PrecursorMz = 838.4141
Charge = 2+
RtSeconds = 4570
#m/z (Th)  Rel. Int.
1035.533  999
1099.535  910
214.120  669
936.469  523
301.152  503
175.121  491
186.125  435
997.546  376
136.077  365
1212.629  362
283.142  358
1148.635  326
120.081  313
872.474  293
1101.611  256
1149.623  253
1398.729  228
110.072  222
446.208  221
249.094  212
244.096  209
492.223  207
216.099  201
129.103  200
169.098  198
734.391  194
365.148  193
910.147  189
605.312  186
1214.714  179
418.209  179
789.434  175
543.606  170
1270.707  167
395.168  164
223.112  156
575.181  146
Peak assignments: 175.12 -> y1 +R, 492.22 -> y4 +MAD, 605.31 -> y5 +I, 789.43 -> y7 +AL, 936.47 -> y8 +M[+15.9949], 1099.54 -> y9 +Y, 1212.63 -> y10 +I, 214.12 -> b2 +VN, 301.15 -> b3 +S, 872.47 -> y8-CH4SO, 1035.53 -> y9-CH4SO, 283.14 -> b3-H2O, 446.21 -> b4-H2O, 186.13 -> a2, 365.15 -> internal NSY, 136.08 -> imm Y
Candidate: VNSYIYM[+15.9949]ALIMADR - 99%
Formula: C74H118N18O22S2
Theoretical neutral mass: 1674.8109 Da
Precursor mass error: +1.6 ppm
Share of listed intensity explained: 60%
Taxon: Saccharomyces cerevisiae
Precursor neutral mass: 1674.814 Da
Stretches of unproven order: V1-N2, A8-L9, M11-D13

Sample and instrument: Sample origin: Saccharomyces cerevisiae. Sample conditions: material: mitochondria; genotype: fmp40 deletion; method: Orbitrap Exploris 480, DDA positive mode. Digest: trypsin. For these spectra the fragmentation method was HCD.